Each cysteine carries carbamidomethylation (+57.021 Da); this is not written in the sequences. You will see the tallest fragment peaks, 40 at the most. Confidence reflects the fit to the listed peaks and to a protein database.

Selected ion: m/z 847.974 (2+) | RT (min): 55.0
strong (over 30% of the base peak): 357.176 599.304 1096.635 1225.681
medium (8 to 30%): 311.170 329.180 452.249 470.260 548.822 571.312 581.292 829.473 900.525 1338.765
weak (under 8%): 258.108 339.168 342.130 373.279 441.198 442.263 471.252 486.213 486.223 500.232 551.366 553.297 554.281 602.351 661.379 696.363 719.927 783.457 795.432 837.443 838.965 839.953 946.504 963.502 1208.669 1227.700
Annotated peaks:
m/z 1096.635: y10
m/z 1225.681: y11
m/z 599.304: b6
m/z 357.176: b4
m/z 1338.765: y12
m/z 470.260: b5
m/z 900.525: y8
m/z 548.822: y10++
m/z 329.180: a4
m/z 452.249: b5-H2O
m/z 581.292: b6-H2O
m/z 571.312: a6
m/z 829.473: y7
m/z 838.965: precursor-H2O++
m/z 339.168: b4-H2O
m/z 602.351: y5
m/z 258.108: b3
m/z 696.363: b7
m/z 373.279: y3
m/z 1208.669: y11-NH3
m/z 795.432: b8
m/z 442.263: a5
m/z 661.379: y12-NH3++
m/z 783.457: y15++
Candidates:
1) EAGVIEPVANIDNIIK (confidence 99%)
Modified residues: none
Formula: C75H127N19O25
Bonds covered: 10 of 15
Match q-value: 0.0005
Source protein: Thermosome subunit alpha (NEF87_004053, A0ABY6HW68)
Protein positions: 489-504
Neutral mass: 1693.933 Da

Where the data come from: The sample originates from Candidatus Lokiarchaeum ossiferum. Mild formaldehyde crosslinking, detergent lysis, anti-Lokiactin or IgG magnetic-bead IP; on-bead LysC/trypsin digestion, C18 StageTips; nanoLC (Aurora C18, 60 min gradient) on timsTOF HT in DDA-PASEF mode; FragPipe label-free quantification. The sample: material: formaldehyde-crosslinked cell lysate; treatment: IgG beads (control); extract: immunoprecipitation, on-bead digest. Digest: trypsin. Acquisition instrument: timsTOF HT.